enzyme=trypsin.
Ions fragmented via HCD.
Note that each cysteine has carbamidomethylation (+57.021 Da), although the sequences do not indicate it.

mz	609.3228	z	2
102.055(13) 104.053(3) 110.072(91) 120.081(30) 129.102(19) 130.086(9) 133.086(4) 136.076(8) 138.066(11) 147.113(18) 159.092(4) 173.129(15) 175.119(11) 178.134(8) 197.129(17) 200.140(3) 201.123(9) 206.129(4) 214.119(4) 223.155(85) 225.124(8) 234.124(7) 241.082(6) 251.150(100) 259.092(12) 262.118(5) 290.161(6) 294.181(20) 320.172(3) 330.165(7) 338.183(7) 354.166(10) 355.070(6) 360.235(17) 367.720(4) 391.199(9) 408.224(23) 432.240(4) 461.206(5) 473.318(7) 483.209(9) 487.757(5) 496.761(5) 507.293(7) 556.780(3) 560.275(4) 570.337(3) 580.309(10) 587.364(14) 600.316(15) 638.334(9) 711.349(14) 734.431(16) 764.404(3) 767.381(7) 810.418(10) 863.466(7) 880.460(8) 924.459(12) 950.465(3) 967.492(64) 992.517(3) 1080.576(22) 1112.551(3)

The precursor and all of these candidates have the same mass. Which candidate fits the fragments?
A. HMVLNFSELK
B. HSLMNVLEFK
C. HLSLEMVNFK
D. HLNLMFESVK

Answer: C, HLSLEMVNFK.

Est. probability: 0.99
Fragment ions: {"y1": 147.113, "y2": 294.181, "y3": 408.224, "y4": 507.293, "y5": 638.334, "y6": 767.381, "y7": 880.460, "y8": 967.492, "y9": 1080.576, "b2": 251.150, "b3": 338.183, "b5": 580.309, "b6": 711.349, "b7": 810.418, "b8": 924.459, "y1-H2O": 129.102, "y1-NH3": 130.086, "y3-NH3": 391.199, "y8-NH3": 950.465, "b3-H2O": 320.172, "a2": 223.155, "parent-H2O++": 600.316, "int LS-CO": 173.129, "int LS": 201.123, "int VN": 214.119, "int NF-CO": 234.124, "int NF": 262.118, "int SLE": 330.165, "int SLEM": 461.206, "E immonium": 102.055, "M immonium": 104.053, "H immonium": 110.072, "F immonium": 120.081}